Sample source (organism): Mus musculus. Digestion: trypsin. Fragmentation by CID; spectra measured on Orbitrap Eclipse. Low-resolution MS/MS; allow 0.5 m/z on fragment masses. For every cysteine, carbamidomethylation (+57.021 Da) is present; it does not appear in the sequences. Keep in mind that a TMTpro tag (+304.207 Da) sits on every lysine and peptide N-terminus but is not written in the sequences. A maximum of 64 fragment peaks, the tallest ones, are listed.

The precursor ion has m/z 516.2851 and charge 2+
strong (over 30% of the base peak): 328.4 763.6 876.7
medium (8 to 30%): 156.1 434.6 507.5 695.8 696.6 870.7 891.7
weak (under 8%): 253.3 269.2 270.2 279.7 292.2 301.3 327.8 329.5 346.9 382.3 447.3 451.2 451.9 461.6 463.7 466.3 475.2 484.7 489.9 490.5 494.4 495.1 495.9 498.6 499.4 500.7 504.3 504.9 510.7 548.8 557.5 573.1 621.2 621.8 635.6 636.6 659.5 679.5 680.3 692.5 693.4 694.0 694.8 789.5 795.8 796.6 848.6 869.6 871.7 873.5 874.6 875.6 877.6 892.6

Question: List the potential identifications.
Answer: GLCGAIH (confidence 90%)

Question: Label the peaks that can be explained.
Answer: {"156.1": "y1+", "269.2": "y2+", "507.5": "parent-H2O++", "635.6": "b3+", "636.6": "b3+ 13C", "692.5": "b4+", "763.6": "b5+", "876.7": "b6+", "877.6": "b6+ 13C"}